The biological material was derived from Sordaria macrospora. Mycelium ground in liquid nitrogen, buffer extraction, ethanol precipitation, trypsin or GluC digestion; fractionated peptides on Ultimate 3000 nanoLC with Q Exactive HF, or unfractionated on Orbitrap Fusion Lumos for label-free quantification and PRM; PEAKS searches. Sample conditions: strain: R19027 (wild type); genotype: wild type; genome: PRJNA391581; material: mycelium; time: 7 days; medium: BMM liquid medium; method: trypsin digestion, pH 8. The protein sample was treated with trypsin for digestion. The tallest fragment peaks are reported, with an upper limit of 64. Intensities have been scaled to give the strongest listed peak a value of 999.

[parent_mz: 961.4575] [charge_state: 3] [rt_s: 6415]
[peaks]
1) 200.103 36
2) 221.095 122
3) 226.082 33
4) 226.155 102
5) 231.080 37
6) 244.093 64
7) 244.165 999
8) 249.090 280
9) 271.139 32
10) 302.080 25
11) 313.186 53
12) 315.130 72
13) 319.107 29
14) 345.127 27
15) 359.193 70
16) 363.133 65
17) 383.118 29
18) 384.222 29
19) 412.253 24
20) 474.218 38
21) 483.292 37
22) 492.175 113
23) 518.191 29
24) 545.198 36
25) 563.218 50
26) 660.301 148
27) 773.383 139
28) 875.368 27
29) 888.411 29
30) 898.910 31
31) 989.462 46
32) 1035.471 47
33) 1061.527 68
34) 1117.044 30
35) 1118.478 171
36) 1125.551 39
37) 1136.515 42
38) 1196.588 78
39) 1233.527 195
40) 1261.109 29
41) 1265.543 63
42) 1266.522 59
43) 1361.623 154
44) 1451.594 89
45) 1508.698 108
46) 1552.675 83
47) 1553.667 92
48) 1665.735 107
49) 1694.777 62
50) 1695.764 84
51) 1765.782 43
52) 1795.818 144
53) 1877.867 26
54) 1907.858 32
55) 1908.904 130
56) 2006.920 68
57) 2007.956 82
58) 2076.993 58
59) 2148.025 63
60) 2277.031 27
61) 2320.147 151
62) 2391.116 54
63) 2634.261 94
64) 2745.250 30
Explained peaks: 244.165: y2+ +PK, 359.193: y3+ +D, 474.218: y4+ +D, 660.301: y5+ +W, 773.383: y6+ +I, 888.411: y7+ +D, 989.462: y8+ +T, 1233.527: y10+ +DE, 1361.623: y11+ +K, 1508.698: y12+ +F, 1694.777: y13+ +W, 1795.818: y14+ +T, 1908.904: y15+ +I, 2007.956: y16+ +V, 2320.147: y19+ +AQL, 2634.261: y22+ +NEA, 249.090: b2+ +M[Oxidation]T, 363.133: b3+ +N, 492.175: b4+ +E, 563.218: b5+ +A, 226.155: y2-H2O+, 231.080: b2-H2O+, 345.127: b3-H2O+, 545.198: b5-H2O+, 2391.116: b20-H2O+, 221.095: a2+, 200.103: int. AQ, 226.082: int. NE-H2O, 244.093: int. NE, 271.139: int. AAQ, 313.186: int. AQL, 315.130: int. NEA, 384.222: int. AAQL, 412.253: int. AQLV
Call: M[Oxidation]TNEAAQLVITWFKDETDIWDDPK, probability 99%
Molecular formula: C129H192N30O43S; Theoretical neutral mass: 2881.3480 Da; Explained intensity: 70%; Cleavages seen: 18 of 23; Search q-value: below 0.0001; Species: Sordaria macrospora; Order not fixed by the main ion series: M1-T2, A6-L8, D15-E16, P23-K24